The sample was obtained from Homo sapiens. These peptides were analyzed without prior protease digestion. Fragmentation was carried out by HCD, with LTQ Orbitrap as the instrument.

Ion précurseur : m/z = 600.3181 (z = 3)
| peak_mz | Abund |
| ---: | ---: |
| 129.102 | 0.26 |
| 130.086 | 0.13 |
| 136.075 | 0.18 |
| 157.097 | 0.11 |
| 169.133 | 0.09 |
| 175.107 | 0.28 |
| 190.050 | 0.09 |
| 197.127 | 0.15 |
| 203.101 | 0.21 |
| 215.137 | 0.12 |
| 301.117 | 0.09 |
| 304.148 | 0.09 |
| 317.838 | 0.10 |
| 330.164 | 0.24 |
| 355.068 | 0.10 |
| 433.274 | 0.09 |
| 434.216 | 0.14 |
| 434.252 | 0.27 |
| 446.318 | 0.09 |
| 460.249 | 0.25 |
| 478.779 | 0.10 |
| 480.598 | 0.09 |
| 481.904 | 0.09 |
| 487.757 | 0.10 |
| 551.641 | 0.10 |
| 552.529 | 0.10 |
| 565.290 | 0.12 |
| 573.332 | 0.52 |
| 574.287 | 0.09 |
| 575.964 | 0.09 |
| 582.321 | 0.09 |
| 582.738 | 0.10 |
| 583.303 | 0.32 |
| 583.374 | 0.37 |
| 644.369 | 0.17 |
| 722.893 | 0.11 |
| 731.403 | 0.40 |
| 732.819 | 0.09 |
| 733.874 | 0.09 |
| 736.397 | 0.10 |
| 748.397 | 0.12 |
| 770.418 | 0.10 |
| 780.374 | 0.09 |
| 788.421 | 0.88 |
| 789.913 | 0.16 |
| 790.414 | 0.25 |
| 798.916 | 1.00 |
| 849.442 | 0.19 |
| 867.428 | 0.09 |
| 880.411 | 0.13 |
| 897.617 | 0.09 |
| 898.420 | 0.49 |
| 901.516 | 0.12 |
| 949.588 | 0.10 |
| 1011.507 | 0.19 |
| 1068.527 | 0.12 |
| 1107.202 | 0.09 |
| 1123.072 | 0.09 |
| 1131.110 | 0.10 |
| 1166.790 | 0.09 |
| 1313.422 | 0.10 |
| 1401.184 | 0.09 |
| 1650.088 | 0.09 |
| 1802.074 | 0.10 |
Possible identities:
  TTSTRTYSLGSALRPST	90%
Elemental formula: C75H127N23O28; Mass error: +5.8 ppm; Share of listed intensity explained: 51%; Backbone bonds with an ion: 9 of 16; Source protein: Vimentin (VIM, P08670); Residues: 32-48; Taxon: Homo sapiens; Order taken from the database: S3-S8, P15-T17
Peak identities: 304.148 is y3, 460.249 is y4, 573.332 is y5, 644.369 is y6, 731.403 is y7, 788.421 is y8, 798.916 is y15(2+), 849.442 is y16(2+), 203.101 is b2, 898.420 is b8, 1011.507 is b9, 1068.527 is b10, 748.397 is b14(2+), 770.418 is y8-H2O, 789.913 is y15-H2O(2+), 880.411 is b8-H2O, 175.107 is a2, 136.075 is imm. Y, 790.414 is y15-H2O(2+) 13C